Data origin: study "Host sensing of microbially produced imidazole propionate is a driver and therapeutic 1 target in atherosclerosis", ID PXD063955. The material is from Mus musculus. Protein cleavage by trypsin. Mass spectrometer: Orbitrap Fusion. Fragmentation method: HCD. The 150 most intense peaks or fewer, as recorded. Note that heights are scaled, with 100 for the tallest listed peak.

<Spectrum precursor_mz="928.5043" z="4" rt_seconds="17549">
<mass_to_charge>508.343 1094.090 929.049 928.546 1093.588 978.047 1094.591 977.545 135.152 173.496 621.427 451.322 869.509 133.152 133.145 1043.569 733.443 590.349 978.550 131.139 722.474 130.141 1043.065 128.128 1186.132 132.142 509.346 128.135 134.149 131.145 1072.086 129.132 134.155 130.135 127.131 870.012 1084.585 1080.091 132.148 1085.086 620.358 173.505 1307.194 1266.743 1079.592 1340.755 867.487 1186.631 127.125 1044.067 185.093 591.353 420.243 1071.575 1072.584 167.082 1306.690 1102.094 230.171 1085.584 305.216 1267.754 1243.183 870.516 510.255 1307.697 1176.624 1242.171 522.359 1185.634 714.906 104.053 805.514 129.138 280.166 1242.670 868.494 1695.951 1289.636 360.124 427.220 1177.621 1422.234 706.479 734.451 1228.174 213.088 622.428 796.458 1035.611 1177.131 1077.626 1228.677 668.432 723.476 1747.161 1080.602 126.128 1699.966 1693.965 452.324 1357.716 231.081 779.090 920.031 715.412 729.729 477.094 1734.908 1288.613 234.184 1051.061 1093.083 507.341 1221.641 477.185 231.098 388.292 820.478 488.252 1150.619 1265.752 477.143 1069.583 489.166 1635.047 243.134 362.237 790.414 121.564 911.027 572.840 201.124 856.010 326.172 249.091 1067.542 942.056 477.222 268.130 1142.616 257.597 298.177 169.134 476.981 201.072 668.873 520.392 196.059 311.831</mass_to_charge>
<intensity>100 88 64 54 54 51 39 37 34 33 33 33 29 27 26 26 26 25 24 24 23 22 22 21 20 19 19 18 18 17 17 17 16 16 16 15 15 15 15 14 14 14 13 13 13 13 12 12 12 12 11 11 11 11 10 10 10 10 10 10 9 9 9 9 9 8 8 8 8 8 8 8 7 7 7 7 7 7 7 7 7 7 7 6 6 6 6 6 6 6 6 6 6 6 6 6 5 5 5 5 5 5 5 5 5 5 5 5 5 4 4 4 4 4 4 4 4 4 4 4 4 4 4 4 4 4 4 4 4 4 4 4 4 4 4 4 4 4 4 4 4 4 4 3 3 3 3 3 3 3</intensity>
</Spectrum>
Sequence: (+304.21)-DVTLPLEAERPLVTDMTPSLETEM(+15.99)TLGK(+304.21)
Probability correct: 99%
Mods: a TMTpro tag on the N-terminus, oxidation on M24 and a TMTpro tag on K28; Elemental formula: C149[13C]14H274N34[15N]4O54S2; Theoretical neutral mass: 3709.9655 Da; Precursor error: +6.1 ppm; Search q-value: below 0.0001; From protein: Microtubule-associated protein 4 (Map4, P27546); Stretches of unproven order: V2-T3, P5-R10, P11-T14, P18-S19, T22-E23
Peak annotations: 104.053: immonium M, 126.128: reporter, 127.125: reporter, 127.131: reporter, 128.128: reporter, 128.135: reporter, 129.132: reporter, 129.138: reporter, 130.135: reporter, 130.141: reporter, 131.139: reporter, 131.145: reporter, 132.142: reporter, 132.148: reporter, 133.145: reporter, 133.152: reporter, 134.149: reporter, 134.155: reporter, 135.152: reporter, 167.082: internal-PS-H2O, 185.093: internal-PS, 201.124: internal-VT, 213.088: internal-ET-H2O, 231.081: internal-M(+15.99)T-H2O, 231.098: internal-ET, 243.134: internal-LE, 249.091: internal-M(+15.99)T, 280.166: internal-PSL-H2O, 298.177: internal-PSL, 305.216: cleaved tag, 420.243: b1, 427.220: internal-PSLE, 451.322: y1, 452.324: y1 iso1, 508.343: y2, 509.346: y2 iso1, 620.358: b3, 621.427: y3, 622.428: y3 iso1, 714.906: b10^2, 715.412: b10^2 iso1, 722.474: y4, 723.476: y4 iso1, 733.443: b4, 734.451: b4 iso1, 805.514: y5-CH4SO, 869.509: y5, 870.516: y5 iso1, 911.027: b14-H2O^2, 920.031: b14^2, 977.545: b15^2, 978.047: b15^2 iso1, 978.550: b15^2 iso2, 1043.065: b16^2, 1043.569: b16^2 iso1, 1044.067: b16^2 iso2, 1084.585: b17-H2O^2, 1085.086: b17-H2O^2 iso1, 1085.584: b17-H2O^2 iso2, 1093.588: b17^2, 1094.090: b17^2 iso1, 1094.591: b17^2 iso2, 1176.624: b19-H2O^2, 1177.131: b19-H2O^2 iso1, 1185.634: b19^2, 1186.132: b19^2 iso1, 1186.631: b19^2 iso2, 1242.171: b20^2, 1242.670: b20^2 iso1, 1306.690: b21^2, 1307.194: b21^2 iso1, 1307.697: b21^2 iso2